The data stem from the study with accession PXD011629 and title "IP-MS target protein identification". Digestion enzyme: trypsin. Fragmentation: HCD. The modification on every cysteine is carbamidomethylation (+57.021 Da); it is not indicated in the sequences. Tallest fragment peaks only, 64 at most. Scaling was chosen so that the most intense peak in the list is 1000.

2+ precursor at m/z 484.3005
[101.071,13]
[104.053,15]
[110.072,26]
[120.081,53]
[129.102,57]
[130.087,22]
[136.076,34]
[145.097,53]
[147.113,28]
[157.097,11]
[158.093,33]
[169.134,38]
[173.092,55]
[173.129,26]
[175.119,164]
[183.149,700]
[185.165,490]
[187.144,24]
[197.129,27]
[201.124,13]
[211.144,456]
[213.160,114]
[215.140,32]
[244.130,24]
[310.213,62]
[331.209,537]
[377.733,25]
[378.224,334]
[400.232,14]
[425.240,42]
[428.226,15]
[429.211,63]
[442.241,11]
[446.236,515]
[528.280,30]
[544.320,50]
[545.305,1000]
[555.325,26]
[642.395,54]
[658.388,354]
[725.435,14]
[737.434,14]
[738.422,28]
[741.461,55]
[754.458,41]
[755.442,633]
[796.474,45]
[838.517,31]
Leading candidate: VIPLELQR, probability 95%
Modified residues: none
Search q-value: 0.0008
From protein: Ubiquitin carboxyl-terminal hydrolase 40 (usp40, F1Q7D2)
Protein positions: 89-96
Species: Danio rerio
Observed mass: 966.586 Da
Order not fixed by the main ion series: V1-I2, E5-Q7
Peak identities: 101.071 is Imm-Q, 158.093 is y1-17, 175.119 is y1, 183.149 is internal-IP-28, 185.165 is a2, 211.144 is internal-IP, 213.160 is b2, 310.213 is b3, 378.224 is y6^2, 528.280 is y4-17, 545.305 is y4, 658.388 is y5, 737.434 is y6-18, 738.422 is y6-17, 755.442 is y6